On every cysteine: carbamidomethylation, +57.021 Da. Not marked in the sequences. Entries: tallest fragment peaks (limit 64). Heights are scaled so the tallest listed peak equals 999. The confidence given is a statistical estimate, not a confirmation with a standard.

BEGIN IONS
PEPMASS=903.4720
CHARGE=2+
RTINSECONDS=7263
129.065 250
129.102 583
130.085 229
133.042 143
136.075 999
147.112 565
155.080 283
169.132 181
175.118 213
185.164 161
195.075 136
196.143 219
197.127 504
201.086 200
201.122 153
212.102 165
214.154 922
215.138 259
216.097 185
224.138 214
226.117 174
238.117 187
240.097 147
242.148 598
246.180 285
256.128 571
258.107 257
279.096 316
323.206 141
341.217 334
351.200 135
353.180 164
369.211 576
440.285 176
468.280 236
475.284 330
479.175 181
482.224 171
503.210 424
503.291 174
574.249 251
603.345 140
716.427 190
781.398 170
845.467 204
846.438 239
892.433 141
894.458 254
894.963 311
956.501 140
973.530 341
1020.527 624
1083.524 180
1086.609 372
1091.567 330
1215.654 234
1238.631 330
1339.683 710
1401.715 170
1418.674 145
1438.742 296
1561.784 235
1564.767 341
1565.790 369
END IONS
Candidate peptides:
1. QIYDAEIQELQSQIK (99%)
Calculated monoisotopic mass: 1804.9207 Da | Precursor mass error: +4.8 ppm | Explained intensity: 43% | Species: Sparus aurata
Peak labels: 136.075 [Imm-Y] | 214.154 [a2] | 242.148 [b2] | 129.102 [y1-H2O] | 147.112 [y1] | 503.210 [b4-NH3] | 1086.609 [y9] | 973.530 [y8] | 1564.767 [y13] | 475.284 [y4] | 894.963 [parent-H2O^2 iso1] | 894.458 [parent-H2O^2] | 574.249 [b5-NH3] | 1215.654 [y10] | 130.085 [y1-NH3] | 224.138 [b2-H2O] | 845.467 [y7] | 716.427 [y6] | 479.175 [int YDAE] | 1401.715 [y12] | 1418.674 [b12] | 603.345 [y5] | 956.501 [y8-NH3]

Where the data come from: Species: Sparus aurata. Sample details: material: skin mucus; treatment: repeated net-handling. The peptides result from digestion with trypsin. Acquisition was done on Q Exactive.